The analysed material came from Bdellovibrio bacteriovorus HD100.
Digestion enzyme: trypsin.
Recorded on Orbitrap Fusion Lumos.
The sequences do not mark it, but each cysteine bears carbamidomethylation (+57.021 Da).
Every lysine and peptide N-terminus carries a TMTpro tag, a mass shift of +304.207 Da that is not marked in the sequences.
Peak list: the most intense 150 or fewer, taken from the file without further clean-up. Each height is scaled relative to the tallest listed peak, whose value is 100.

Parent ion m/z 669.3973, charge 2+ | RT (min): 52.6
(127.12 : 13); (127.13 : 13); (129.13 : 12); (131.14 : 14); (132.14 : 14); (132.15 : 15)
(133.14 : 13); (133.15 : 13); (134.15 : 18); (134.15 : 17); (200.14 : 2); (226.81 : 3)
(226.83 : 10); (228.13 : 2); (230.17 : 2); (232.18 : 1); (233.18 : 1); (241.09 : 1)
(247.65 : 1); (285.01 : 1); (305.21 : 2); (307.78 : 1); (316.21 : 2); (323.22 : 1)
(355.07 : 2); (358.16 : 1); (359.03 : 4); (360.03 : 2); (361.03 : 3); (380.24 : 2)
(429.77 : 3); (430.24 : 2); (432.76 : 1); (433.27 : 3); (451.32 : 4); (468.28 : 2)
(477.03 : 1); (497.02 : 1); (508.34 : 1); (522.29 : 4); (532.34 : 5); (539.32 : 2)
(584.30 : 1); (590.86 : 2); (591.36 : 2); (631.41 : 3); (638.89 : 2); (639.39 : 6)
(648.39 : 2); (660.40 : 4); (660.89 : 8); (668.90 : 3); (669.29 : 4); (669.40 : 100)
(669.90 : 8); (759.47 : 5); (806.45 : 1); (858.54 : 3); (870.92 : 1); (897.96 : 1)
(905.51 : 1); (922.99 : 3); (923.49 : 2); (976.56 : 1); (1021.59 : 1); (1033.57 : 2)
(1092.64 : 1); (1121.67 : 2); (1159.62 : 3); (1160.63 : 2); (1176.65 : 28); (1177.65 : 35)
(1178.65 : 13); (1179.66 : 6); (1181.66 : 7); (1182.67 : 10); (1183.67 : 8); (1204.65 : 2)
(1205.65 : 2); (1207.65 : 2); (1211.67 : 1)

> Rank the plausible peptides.
GAVVQVYAAR
Assignment confidence: 99%
Next best: none

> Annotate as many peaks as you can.
m/z 127.12: reporter
m/z 127.13: reporter
m/z 129.13: reporter
m/z 131.14: reporter
m/z 132.14: reporter
m/z 132.15: reporter
m/z 133.14: reporter
m/z 133.15: reporter
m/z 134.15: reporter
m/z 134.15: reporter
m/z 305.21: intact tag
m/z 433.27: b2
m/z 532.34: b3
m/z 631.41: b4
m/z 660.89: precursor-NH3²⁺
m/z 669.40: precursor²⁺
m/z 669.90: precursor²⁺ M+1
m/z 759.47: b5
m/z 806.45: y7
m/z 858.54: b6
m/z 905.51: y8
m/z 976.56: y9
m/z 1021.59: b7
m/z 1092.64: b8

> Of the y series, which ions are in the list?
y7, y8 and y9.